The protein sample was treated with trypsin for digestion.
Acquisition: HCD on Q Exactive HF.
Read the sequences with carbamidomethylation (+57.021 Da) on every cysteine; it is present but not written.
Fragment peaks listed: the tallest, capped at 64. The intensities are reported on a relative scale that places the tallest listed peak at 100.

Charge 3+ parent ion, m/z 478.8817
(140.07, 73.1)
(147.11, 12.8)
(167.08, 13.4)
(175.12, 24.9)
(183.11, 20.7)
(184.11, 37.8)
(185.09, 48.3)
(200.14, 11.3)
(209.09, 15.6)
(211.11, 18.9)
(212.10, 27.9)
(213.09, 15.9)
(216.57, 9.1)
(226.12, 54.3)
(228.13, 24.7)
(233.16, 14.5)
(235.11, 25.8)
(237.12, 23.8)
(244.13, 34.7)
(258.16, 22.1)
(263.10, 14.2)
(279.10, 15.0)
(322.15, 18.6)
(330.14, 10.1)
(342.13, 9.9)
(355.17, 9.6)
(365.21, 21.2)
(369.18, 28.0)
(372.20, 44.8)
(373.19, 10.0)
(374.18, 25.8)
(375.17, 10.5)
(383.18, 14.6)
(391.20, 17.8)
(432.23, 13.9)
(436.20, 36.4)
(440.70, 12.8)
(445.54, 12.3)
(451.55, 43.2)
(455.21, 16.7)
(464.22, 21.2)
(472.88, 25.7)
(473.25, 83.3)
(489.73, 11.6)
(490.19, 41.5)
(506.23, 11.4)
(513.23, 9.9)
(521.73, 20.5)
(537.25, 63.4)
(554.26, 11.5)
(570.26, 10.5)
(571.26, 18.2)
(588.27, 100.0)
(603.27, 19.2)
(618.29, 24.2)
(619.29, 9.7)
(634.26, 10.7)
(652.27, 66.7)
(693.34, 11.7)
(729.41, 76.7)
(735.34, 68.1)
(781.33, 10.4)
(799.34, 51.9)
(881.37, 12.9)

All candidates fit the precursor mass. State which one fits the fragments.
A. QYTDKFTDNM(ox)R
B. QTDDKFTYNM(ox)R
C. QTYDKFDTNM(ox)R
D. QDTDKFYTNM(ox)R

C, sequence QTYDKFDTNM(ox)R.

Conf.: almost certain, 99%
Identified fragments:
* 588.27 = y5-64
* 735.34 = y6-64
* 652.27 = y5
* 537.25 = y4
* 799.34 = y6
* 372.20 = y3-64
* 490.19 = b4-18
* 436.20 = y3
* 212.10 = b2-18
* 472.88 = precursor-18^3+
* 175.12 = y1
* 618.29 = b5-18
* 258.16 = y2-64
* 464.22 = y7^2+
* 521.73 = y8^2+
* 603.27 = y9^2+
* 322.15 = y2
* 571.26 = y9-64^2+
* 391.20 = internal DKF
* 455.21 = y7-18^2+
* 213.09 = b2-17
* 383.18 = b6-18^2+
* 881.37 = b7-17
* 440.70 = b7-18^2+
* 489.73 = y8-64^2+
* 554.26 = internal YDKF
* 506.23 = internal DKFD
* 634.26 = y5-18
* 375.17 = b3-18
* 781.33 = y6-18
* 513.23 = y8-17^2+